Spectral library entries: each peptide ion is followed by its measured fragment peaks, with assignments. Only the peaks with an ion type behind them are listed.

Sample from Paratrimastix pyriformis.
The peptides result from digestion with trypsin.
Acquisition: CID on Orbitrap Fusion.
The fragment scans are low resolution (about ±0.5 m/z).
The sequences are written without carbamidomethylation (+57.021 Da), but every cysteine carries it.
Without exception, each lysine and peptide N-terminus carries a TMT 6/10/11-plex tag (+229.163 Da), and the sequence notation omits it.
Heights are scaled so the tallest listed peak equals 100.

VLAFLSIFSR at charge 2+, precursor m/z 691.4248
301.28 [26] (a1)
329.29 [57] (b1)
392.24 [8] (y3-17)
414.29 [13] (a2)
442.23 [36] (b2)
443.05 [6] (b2 M+1)
485.37 [8] (a3)
513.29 [40] (b3)
609.22 [18] (y5)
610.37 [3] (y5 M+1)
660.42 [27] (b4)
682.36 [63] (precursor-18^2)
722.36 [17] (y6)
773.40 [31] (b5)
774.31 [3] (b5 M+1)
842.42 [14] (b6-18)
860.47 [31] (b6)
869.47 [49] (y7)
922.51 [4] (y8-18)
940.57 [68] (y8)
973.59 [10] (b7)
1053.61 [100] (y9)
1120.68 [12] (b8)
Est. probability: 99%

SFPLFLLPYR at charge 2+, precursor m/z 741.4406
289.30 [9] (a1)
317.29 [24] (b1)
321.23 [3] (y2-17)
418.12 [26] (y3-17)
418.94 [3] (y3-17 M+1)
435.22 [17] (y3)
436.24 [21] (a2)
446.27 [5] (b2-18)
464.17 [33] (b2)
531.24 [5] (y4-17)
548.29 [12] (y4)
549.27 [2] (y4 M+1)
561.35 [2] (b3)
661.35 [10] (y5)
674.30 [13] (b4)
732.34 [28] (precursor-18^2)
808.50 [10] (y6)
821.50 [27] (b5)
822.66 [2] (b5 M+1)
921.56 [6] (y7)
934.64 [45] (b6)
1018.54 [100] (y8)
1019.61 [22] (y8 M+1)
1029.62 [2] (b7-18)
1047.70 [66] (b7)
1165.76 [34] (y9)
1166.73 [3] (y9 M+1)
1307.82 [11] (b9)
Est. probability: 99%

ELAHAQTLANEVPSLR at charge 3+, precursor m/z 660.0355
340.79 [30] (b4^2)
359.24 [6] (b1)
376.29 [31] (b5^2)
440.29 [69] (b6^2)
472.27 [89] (y4 or b2)
490.79 [52] (b7^2)
538.27 [67] (b8-18^2)
543.47 [32] (b3)
547.37 [54] (b8^2)
571.32 [49] (y5)
572.46 [10] (y5 M+1)
573.83 [14] (b9-18^2)
582.92 [78] (b9^2)
639.99 [54] (b10^2)
652.40 [7] (a4)
654.00 [24] (precursor-18^3)
680.34 [33] (b4)
681.36 [5] (b4 M+1)
700.44 [21] (y6)
704.44 [97] (b11^2)
751.39 [18] (b5)
754.00 [74] (y14^2 or b12^2)
814.39 [58] (y7)
815.51 [14] (y7 M+1)
868.48 [7] (y8-17)
879.62 [7] (b6)
885.64 [100] (y8)
902.49 [6] (b15^2)
998.57 [25] (y9)
999.45 [6] (y9 M+1)
1099.67 [24] (y10)
1100.51 [12] (y10 M+1)
1227.70 [5] (y11)
Est. probability: 99%

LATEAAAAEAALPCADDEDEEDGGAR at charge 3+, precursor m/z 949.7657
360.30 [3] (y4)
393.98 [12] (b6^2)
429.14 [10] (b7^2)
464.99 [27] (b8^2)
475.17 [2] (y5)
529.27 [22] (b9^2)
564.65 [24] (b10^2)
600.69 [100] (b11^2)
644.40 [4] (b4)
657.26 [58] (b12^2)
768.78 [86] (y14^2)
786.40 [6] (b6)
824.95 [8] (y15^2)
848.22 [2] (y8)
857.46 [12] (b7)
858.42 [7] (b7 M+1)
860.42 [2] (y16^2)
928.50 [4] (b8)
929.54 [2] (b8 M+1)
1128.58 [3] (b10)
1129.67 [1] (b10 M+1)
1199.72 [5] (b11)
1207.55 [3] (y11)
1208.49 [2] (y11 M+1)
1312.78 [20] (b12)
1535.67 [39] (y14)
Est. probability: 99%

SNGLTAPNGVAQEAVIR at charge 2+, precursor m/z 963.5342
317.14 [4] (b1)
431.06 [8] (b2)
458.42 [10] (y4)
460.15 [4] (a3)
488.17 [11] (b3)
573.35 [19] (a4)
601.30 [24] (b4)
602.18 [7] (b4 M+1)
685.31 [9] (b5-17)
702.54 [58] (b5)
773.32 [61] (b6)
774.40 [26] (b6 M+1)
786.37 [8] (y7)
955.33 [100] (precursor-17^2)
1140.60 [16] (b10)
1153.64 [57] (y11)
1224.61 [18] (y12)
1325.86 [40] (y13)
1326.84 [23] (y13 M+1)
1339.62 [4] (b12)
1468.80 [4] (b13)
1610.79 [11] (a15)
Est. probability: 99%

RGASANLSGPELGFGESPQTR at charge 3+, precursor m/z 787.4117
393.99 [13] (b6^2)
493.92 [15] (b8^2)
501.28 [11] (y4)
502.28 [4] (y4 M+1)
522.44 [21] (b9^2)
588.27 [30] (y5)
589.27 [8] (y5 M+1)
635.51 [100] (b11^2)
692.06 [71] (b12^2)
717.35 [9] (y6)
720.68 [71] (b13^2)
774.28 [35] (y7)
887.22 [36] (b16^2)
899.37 [4] (b7)
921.56 [23] (y8 or b17-18^2)
930.54 [13] (b17^2)
978.39 [51] (y9)
986.61 [10] (b8)
1043.56 [17] (b9)
1044.49 [10] (b9 M+1)
1091.59 [12] (y10)
1220.66 [3] (y11)
1269.69 [5] (b11)
1317.71 [5] (y12)
1374.77 [3] (y13)
1461.71 [4] (y14)
Est. probability: 99%